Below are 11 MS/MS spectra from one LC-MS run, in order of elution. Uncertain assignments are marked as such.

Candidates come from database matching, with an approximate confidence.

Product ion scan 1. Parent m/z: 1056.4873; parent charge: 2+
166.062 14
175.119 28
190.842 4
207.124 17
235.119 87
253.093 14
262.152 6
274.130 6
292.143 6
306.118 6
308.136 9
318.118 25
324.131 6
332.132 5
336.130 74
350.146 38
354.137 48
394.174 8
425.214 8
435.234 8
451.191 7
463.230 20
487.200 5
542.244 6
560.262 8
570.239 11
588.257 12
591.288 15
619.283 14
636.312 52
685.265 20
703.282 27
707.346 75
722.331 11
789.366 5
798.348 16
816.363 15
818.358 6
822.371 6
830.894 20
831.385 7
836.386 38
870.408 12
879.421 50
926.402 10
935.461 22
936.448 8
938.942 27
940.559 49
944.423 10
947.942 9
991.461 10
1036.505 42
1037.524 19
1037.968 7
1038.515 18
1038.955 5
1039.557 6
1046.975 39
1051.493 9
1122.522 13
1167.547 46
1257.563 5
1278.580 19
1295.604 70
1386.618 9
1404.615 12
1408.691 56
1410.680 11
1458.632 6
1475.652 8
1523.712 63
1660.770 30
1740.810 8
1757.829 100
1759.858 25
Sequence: ESHPHDIQMTVEAPNYSR via the M+1 peak [secure, 99%]
Calculated monoisotopic mass: 2109.9538 Da; Species: Streptomyces peucetius
Labelled peaks: y1 +R 175.12, y2 +S 262.15, y3 +Y 425.21, y5 +PN 636.31, y6 +A 707.35, y7 +E 836.39, y8 +V 935.46, y9 +T 1036.51, y10 +M 1167.55, y11 +Q 1295.60, y12 +I 1408.69, y13 +D 1523.71, y14 +H 1660.77, y14²⁺ 830.89, y15 +P 1757.83, y15²⁺ 879.42, y16²⁺ +H 947.94, y17²⁺ +S 991.46, b3 +ESH 354.14, b4 +P 451.19, b5 +H 588.26, b6 +D 703.28, b7 +I 816.36, b8 +Q 944.42, b12 1404.62, b13 +A 1475.65, y5-NH3 619.28, y11-NH3 1278.58, y14-NH3²⁺ 822.37, y15-NH3 1740.81, y15-H2O²⁺ 870.41, y16-H2O²⁺ 938.94, b3-H2O 336.13, b5-H2O 570.24, b6-H2O 685.27, b7-H2O 798.35, b8-H2O 926.40, b11-H2O 1257.56, b12-H2O 1386.62, b13-NH3 1458.63, p-H2O²⁺ 1046.98, HP-CO internal 207.12, HP internal 235.12, HD internal 253.09, PHD internal 350.15, PHDI internal 463.23, PHDIQ internal 591.29, PHDIQM internal 722.33

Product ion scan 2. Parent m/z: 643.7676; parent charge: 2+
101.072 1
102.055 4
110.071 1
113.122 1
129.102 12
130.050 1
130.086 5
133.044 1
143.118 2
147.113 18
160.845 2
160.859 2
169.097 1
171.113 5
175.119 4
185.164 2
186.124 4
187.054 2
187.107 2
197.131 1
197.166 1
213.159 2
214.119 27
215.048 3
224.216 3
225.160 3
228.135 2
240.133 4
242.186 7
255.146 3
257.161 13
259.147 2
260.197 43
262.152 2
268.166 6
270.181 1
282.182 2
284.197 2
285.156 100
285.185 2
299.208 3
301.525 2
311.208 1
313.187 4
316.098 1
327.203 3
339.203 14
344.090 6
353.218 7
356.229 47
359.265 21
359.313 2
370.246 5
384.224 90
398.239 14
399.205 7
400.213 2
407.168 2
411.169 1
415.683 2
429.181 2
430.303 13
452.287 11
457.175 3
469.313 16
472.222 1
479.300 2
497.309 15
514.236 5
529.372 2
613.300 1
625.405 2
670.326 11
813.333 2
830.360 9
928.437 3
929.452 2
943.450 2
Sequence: C[+39.9949]AELC[+57.0215]GVDHSR [uncertain, 40%]
Labelled peaks: y1 +R 175.12, y2 +S 262.15, y3 +H 399.21, y4 +D 514.24, y5 +V 613.30, y6 +G 670.33, y7 +C[+57.0215] 830.36, y7²⁺ 415.68, y8 +L 943.45, y8²⁺ 472.22, b2 +C[+39.9949]A 215.05, b3 +E 344.09, b4 +L 457.18, y7-NH3 813.33, y7-NH3²⁺ 407.17, a2 187.05, a3 316.10, a4 429.18, imm(E) 102.06, imm(H) 110.07, imm(C(cam)) 133.04

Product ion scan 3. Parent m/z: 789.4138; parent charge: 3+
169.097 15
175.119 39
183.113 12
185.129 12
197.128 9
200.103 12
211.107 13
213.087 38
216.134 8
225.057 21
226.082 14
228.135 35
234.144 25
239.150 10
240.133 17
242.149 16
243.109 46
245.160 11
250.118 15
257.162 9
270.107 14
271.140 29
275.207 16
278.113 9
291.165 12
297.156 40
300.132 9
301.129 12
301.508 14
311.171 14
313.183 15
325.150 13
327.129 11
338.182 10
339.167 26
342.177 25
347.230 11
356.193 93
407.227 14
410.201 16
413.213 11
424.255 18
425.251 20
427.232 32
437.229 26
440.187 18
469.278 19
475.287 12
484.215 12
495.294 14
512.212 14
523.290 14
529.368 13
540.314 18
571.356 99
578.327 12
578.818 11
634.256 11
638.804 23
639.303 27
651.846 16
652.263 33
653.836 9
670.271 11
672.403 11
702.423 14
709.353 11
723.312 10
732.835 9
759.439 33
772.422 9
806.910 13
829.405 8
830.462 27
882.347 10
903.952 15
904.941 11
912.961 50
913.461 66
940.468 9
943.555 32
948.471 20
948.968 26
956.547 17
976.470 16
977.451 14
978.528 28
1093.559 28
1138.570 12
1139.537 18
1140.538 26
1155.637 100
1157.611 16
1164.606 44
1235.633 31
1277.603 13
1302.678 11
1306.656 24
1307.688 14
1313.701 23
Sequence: LNQLAPDGGGGAGTPDLASTPAQKK via the M+2 peak [secure, 99%]
Calculated monoisotopic mass: 2363.2081 Da
Labelled peaks: y2 +KK 275.21, y5 +PAQ 571.36, y6 +T 672.40, y7 +S 759.44, y8 +A 830.46, y9 +L 943.56, y11 +PD 1155.64, y11²⁺ 578.33, y13 +GT 1313.70, y18²⁺ 806.91, y20²⁺ +PD 912.96, y21²⁺ +A 948.47, b2 +LN 228.14, b3 +Q 356.19, b4 +L 469.28, b5 +A 540.31, b15 1306.66, y8-NH3²⁺ 407.23, y20-H2O²⁺ 903.95, b2-NH3 211.11, b3-H2O 338.18, b3-NH3 339.17, b5-NH3 523.29, GGGA internal 243.11, PDG internal 270.11, PAQ internal 297.16, PDGG internal 327.13, PAQK internal 425.25, NQLA internal 427.23, y20²⁺+i 913.46, y21²⁺+i 948.97

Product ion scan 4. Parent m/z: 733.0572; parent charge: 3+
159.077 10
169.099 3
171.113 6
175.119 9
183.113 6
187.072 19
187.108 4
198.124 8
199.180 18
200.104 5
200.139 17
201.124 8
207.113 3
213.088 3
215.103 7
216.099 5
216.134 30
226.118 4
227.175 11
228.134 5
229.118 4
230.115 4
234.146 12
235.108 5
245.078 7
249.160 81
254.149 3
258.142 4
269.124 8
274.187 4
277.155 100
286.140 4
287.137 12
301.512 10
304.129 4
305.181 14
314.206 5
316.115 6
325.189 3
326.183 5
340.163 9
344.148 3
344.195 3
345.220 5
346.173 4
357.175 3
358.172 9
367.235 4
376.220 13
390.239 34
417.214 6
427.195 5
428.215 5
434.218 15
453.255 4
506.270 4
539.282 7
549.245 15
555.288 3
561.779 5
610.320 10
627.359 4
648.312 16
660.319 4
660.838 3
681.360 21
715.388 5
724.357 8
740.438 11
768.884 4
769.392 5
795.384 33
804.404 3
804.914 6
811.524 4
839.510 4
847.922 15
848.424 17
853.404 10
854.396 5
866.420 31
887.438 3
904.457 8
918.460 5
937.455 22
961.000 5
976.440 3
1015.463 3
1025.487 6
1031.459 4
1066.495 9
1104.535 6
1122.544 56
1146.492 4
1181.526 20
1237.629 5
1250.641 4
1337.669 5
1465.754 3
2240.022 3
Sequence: YLLISAAGASKPTAGN[+0.9840]AAYAASK [secure, 98%]
Calculated monoisotopic mass: 2196.1426 Da
Labelled peaks: y2 +SK 234.15, y3 +A 305.18, y4 +A 376.22, y5 +Y 539.28, y6 +A 610.32, y7 +A 681.36, y9 +GN[+0.9840] 853.40, y11 +TA 1025.49, y12 +P 1122.54, y12²⁺ 561.78, y13 +K 1250.64, y14 +S 1337.67, y17²⁺ +AGA 768.88, y18²⁺ +A 804.40, y19²⁺ +S 847.92, y20²⁺ +I 904.46, y21²⁺ +L 961.00, b2 +YL 277.16, b3 +L 390.24, y2-H2O 216.13, y12-H2O 1104.54, y16-H2O²⁺ 724.36, a2 249.16, SA internal 159.08, IS-H2O internal 183.11, N[+0.9840]A internal 187.07, LL-CO internal 199.18, AAG internal 200.10, IS internal 201.12, AY-CO internal 207.11, GAS internal 216.10, LL internal 227.18, SAA internal 230.12, AY internal 235.11, SAAG internal 287.14, LIS internal 314.21, GASK internal 344.20, y17²⁺+i 769.39, y19²⁺+i 848.42

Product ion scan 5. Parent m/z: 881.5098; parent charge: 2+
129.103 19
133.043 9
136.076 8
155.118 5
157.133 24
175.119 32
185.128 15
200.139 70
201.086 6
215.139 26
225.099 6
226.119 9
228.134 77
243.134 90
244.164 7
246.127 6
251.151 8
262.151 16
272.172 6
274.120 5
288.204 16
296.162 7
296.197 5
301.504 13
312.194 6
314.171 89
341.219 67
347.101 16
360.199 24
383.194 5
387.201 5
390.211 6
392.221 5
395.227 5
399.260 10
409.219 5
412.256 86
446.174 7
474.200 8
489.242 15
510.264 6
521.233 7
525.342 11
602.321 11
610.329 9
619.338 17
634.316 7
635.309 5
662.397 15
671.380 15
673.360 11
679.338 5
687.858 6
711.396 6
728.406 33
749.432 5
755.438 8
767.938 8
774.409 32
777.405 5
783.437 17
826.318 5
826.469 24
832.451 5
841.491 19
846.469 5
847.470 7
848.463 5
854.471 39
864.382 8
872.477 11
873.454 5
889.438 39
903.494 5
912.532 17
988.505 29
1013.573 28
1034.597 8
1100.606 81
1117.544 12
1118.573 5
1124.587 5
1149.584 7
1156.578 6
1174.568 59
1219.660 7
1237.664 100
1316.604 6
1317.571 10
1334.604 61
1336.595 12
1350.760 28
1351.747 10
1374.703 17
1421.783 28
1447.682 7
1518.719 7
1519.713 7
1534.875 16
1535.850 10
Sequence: [+57.0215]-AVIAIHSTALGPALGGTR [uncertain, 40%]
Labelled peaks: y1 +R 175.12, y4 +GGT 390.21, y7 +PAL 671.38, y8 +G 728.41, y9 +L 841.49, y10 +A 912.53, y11 +T 1013.57, y12 +S 1100.61, y13 +H 1237.66, y13²⁺ 619.34, y14 +I 1350.76, y15 +A 1421.78, y15²⁺ 711.40, y16 +I 1534.88, y16²⁺ 767.94, b2 +[+57.0215]-AV 228.13, b3 +I 341.22, b4 +A 412.26, b5 +I 525.34, b6 +H 662.40, b7 +S 749.43, b10 +TAL 1034.60, y13-H2O 1219.66, y13-H2O²⁺ 610.33, b9-H2O 903.49, a2 200.14, IA-CO internal 157.13, IA internal 185.13, HS internal 225.10, GPA internal 226.12, IH internal 251.15, AIHS internal 409.22

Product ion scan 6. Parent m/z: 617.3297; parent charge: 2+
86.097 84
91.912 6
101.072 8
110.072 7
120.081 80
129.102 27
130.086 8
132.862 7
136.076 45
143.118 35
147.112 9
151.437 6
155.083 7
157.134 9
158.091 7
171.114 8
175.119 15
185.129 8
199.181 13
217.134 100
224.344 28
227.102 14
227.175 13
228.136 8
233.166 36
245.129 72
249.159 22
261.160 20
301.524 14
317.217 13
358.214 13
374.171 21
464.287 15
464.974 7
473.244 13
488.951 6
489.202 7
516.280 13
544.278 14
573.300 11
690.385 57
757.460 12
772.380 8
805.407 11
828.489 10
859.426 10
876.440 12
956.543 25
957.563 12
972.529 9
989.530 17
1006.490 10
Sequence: PFLADPEFVAK [secure, 99%]
Calculated monoisotopic mass: 1232.6441 Da; Species: Streptomyces peucetius
Labelled peaks: y1 +K 147.11, y3 +VA 317.22, y4 +F 464.29, y6 +PE 690.39, y7 +D 805.41, y8 +A 876.44, y9 +L 989.53, b2 +PF 245.13, b3 +L 358.21, b5 +AD 544.28, y1-H2O 129.10, y1-NH3 130.09, y8-NH3 859.43, a2 217.13, a5 516.28, VA-CO internal 143.12, LA-CO internal 157.13, VA internal 171.11, LA internal 185.13, PE internal 227.10, FL-CO internal 233.17, FL internal 261.16, PEF internal 374.17, imm(L/I) 86.10, imm(F) 120.08

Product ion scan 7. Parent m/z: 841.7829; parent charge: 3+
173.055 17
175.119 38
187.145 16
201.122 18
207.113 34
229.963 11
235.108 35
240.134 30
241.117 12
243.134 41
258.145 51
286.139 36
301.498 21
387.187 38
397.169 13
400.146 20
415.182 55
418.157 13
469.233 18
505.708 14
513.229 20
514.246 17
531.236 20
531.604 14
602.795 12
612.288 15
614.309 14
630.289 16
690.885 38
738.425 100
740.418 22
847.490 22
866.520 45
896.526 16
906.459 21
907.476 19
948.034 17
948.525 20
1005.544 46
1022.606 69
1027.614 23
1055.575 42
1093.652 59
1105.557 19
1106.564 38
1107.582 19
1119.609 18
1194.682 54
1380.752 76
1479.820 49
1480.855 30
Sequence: N[+0.9840]GLEVDSNTIVWTAGVKPNPALAR [probable, 95%]
Calculated monoisotopic mass: 2522.3129 Da; Species: Streptomyces peucetius
Labelled peaks: y1 +R 175.12, y7 738.43, y8 +K 866.52, y10 +GV 1022.61, y11 +A 1093.65, y12 +T 1194.68, y13 +W 1380.75, y13²⁺ 690.89, y14 +V 1479.82, y14²⁺ 740.42, y16²⁺ +TI 847.49, y18²⁺ +SN 948.03, y19²⁺ +D 1005.54, y21²⁺ +EV 1119.61, b2 +N[+0.9840]G 173.06, b3 +L 286.14, b4 +E 415.18, b5 +V 514.25, b4-H2O 397.17, a3 258.15, a4 387.19, LE internal 243.13, DSNT internal 418.16

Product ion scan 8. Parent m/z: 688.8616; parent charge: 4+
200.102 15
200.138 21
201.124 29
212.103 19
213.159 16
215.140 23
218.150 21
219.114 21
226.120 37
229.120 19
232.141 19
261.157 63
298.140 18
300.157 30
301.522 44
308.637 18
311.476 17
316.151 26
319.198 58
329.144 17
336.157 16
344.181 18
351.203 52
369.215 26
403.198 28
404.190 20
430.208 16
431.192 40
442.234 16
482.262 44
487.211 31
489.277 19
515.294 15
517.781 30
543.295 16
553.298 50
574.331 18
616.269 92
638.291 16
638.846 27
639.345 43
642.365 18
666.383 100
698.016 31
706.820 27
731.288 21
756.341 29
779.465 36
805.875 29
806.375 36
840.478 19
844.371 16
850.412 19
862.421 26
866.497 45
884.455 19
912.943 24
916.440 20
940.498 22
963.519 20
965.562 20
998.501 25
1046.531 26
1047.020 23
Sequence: QTAFLVPGLTIVVHDERGQAGEGDGGK via the M+1 peak [probable, 90%]
Calculated monoisotopic mass: 2750.3988 Da
Labelled peaks: y3 +GGK 261.16, y13²⁺ 638.29, y14²⁺ +H 706.82, y15²⁺ +V 756.34, y16²⁺ +V 805.88, y17²⁺ +I 862.42, y18²⁺ +T 912.94, y21²⁺ +PGL 1046.53, y21³⁺ 698.02, b2-H2O 212.10, b4-H2O 430.21, b4-NH3 431.19, b5-H2O 543.30, b6-H2O 642.37, PGLT internal 369.22, y16²⁺+i 806.38

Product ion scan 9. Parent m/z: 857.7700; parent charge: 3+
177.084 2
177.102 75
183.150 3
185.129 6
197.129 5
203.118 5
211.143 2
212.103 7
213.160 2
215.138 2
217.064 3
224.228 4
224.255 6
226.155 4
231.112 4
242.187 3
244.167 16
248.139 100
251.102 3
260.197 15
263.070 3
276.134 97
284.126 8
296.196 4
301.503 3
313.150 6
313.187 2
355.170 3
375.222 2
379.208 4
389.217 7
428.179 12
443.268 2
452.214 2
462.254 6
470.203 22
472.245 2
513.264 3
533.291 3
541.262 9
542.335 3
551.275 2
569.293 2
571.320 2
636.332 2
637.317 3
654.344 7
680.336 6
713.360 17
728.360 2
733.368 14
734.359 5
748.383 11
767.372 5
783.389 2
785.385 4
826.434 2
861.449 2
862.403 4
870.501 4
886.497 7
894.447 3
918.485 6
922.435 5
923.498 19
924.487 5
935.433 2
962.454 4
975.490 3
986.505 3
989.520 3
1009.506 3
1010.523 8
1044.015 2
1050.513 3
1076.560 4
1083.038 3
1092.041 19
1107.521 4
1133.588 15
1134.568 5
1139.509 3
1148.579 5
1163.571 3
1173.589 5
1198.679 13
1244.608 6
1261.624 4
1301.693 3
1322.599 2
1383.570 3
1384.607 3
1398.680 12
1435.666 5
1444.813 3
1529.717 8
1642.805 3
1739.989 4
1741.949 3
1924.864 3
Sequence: [+57.0215]-FALPNTDILMHQGSAGLGGTASDIK [favoured, 70%]
Labelled peaks: y2 +IK 260.20, y3 +D 375.22, y4 +S 462.25, y5 +A 533.29, y8 +GGT 748.38, y10 +GL 918.49, y11 +A 989.52, y12 +S 1076.56, y13 +G 1133.59, y14 +Q 1261.62, y15 +H 1398.68, y16 +M 1529.72, y17 +L 1642.81, y20²⁺ +TDI 986.51, y22²⁺ +PN 1092.04, y22³⁺ 728.36, y23²⁺ +L 1148.58, b2 +[+57.0215]-FA 276.13, b3 +L 389.22, b10 1173.59, y2-H2O 242.19, y14-NH3 1244.61, y22-H2O²⁺ 1083.04, a1 177.10, a2 248.14, LP-CO internal 183.15, AL internal 185.13, LP internal 211.14, PN internal 212.10, PNT internal 313.15, PNTD internal 428.18, PNTDI internal 541.26, PNTDIL internal 654.34

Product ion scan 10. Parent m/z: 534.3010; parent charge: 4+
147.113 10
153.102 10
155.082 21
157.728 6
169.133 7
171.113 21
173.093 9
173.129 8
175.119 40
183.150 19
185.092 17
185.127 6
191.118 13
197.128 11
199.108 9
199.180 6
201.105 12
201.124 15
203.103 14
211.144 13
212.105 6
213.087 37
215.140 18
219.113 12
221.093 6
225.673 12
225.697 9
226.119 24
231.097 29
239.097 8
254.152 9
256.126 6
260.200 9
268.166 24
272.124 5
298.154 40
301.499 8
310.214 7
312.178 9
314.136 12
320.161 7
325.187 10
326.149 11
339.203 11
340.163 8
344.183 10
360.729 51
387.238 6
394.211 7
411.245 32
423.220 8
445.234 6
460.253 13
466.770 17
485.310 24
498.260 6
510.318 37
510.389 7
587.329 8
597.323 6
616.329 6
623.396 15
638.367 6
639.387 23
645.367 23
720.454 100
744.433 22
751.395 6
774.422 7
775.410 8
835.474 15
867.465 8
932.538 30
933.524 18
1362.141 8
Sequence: AVTELTPGLFATPDPLVVHR via the M+1 peak [probable, 90%]
Calculated monoisotopic mass: 2132.1630 Da
Labelled peaks: y1 +R 175.12, y2 +H 312.18, y3 +V 411.25, y4 +V 510.32, y5 +L 623.40, y6 +P 720.45, y6²⁺ 360.73, y7 +D 835.47, y8 +P 932.54, y8²⁺ 466.77, b2 +AV 171.11, b2-H2O 153.10, b3-H2O 254.15, b6-H2O 597.32, b8-H2O 751.40, PGL internal 268.17, PLV internal 310.21, TPD internal 314.14, FAT internal 320.16, TEL internal 344.18, TELT internal 445.23

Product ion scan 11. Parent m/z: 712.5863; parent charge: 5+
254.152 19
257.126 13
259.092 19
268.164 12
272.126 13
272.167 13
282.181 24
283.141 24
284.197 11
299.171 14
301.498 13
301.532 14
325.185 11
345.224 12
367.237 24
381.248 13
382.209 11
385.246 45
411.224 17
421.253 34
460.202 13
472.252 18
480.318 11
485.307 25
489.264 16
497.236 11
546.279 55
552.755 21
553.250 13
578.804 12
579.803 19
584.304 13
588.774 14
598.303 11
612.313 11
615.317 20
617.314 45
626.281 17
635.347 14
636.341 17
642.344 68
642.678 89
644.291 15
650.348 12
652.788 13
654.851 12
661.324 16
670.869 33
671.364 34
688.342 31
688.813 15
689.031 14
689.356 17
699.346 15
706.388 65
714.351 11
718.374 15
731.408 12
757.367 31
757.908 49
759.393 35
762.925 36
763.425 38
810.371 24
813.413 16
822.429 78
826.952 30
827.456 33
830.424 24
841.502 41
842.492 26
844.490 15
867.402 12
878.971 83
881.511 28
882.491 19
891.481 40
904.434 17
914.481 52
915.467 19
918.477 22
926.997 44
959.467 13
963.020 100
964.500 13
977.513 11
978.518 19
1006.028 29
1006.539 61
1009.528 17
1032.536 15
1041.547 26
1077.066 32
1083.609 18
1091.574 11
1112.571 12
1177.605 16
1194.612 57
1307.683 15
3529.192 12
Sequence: LGLTPANVN[+0.9840]GAGQIVAAGTAEQLAALAEDKPEGVRR [probable, 85%] / LGLTPAN[+0.9840]VNGAGQIVAAGTAEQLAALAEDKPEGVRR [outside chance, 15%]
The peaks do not settle the modification site.
Calculated monoisotopic mass: 3557.8802 Da; Species: Streptomyces peucetius
Labelled peaks under the best match: y7 841.50, y7²⁺ 421.25, y10²⁺ +AED 578.80, y11²⁺ +L 635.35, y12²⁺ +A 670.87, y13²⁺ +A 706.39, y14²⁺ +L 762.93, y15²⁺ +Q 826.95, y16²⁺ +E 891.48, y17²⁺ +A 927.00, y18²⁺ +T 977.51, y19²⁺ +G 1006.03, y20²⁺ +A 1041.55, y21²⁺ +A 1077.07, y21³⁺ 718.37, b3 +LGL 284.20, b4 +T 385.25, b11 1009.53, b13 +GQ 1194.61, b14 +I 1307.68, y16-H2O²⁺ 882.49, y17-NH3²⁺ 918.48, y20-H2O²⁺ 1032.54, b4-H2O 367.24, b7-NH3 650.35, b13-NH3 1177.61, AGQ internal 257.13, VN[+0.9840]G internal 272.13, PAN internal 283.14, GQI internal 299.17, PANV internal 382.21, PANVN[+0.9840] internal 497.24, y14²⁺+i 763.43, y15²⁺+i 827.46

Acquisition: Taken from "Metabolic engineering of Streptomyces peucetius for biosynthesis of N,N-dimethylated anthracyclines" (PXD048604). The sample is from Streptomyces peucetius subsp. caesius. Digestion was done with trypsin. Peptides were fragmented with HCD and the spectra were recorded on Q Exactive HF.